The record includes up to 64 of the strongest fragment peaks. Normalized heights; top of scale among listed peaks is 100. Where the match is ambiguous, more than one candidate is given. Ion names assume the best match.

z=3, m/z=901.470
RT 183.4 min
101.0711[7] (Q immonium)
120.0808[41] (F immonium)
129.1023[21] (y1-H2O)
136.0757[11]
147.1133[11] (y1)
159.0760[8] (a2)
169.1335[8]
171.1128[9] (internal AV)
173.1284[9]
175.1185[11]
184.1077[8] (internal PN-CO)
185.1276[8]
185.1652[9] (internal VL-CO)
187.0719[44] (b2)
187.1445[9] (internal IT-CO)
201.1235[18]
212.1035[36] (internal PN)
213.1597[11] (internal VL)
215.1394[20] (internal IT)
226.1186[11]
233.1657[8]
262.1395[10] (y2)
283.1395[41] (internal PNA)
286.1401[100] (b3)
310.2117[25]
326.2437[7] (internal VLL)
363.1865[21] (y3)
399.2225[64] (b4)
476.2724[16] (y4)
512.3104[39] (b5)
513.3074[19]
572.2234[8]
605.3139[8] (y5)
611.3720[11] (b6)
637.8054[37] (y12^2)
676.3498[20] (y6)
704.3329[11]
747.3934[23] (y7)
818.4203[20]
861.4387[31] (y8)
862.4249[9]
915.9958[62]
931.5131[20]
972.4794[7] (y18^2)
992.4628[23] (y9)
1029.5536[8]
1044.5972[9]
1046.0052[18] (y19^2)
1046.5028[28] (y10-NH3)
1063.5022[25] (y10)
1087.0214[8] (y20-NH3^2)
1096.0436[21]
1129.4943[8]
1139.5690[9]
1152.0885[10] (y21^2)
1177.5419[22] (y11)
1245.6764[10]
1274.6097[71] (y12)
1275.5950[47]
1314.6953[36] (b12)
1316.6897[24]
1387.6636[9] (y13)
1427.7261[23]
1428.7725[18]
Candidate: DAVLLVFANKQDLPNAMNAAEITDK picked at isotope +1
P(correct): 90%
Mods: none
Intensity explained: 68%
Bond coverage: 19 of 24
Neutral mass: 2701.388 Da (M+1 peak)

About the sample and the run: The sample material stems from Homo sapiens. Sample details: material: formalin-fixed paraffin-embedded tumor tissue; clinical group: diffuse large B-cell lymphoma; mixed: patient tumor and super-SILAC cell line standard; extract: tryptic peptides, strong anion exchange fractionation. Protein cleavage by trypsin. Ions fragmented via HCD.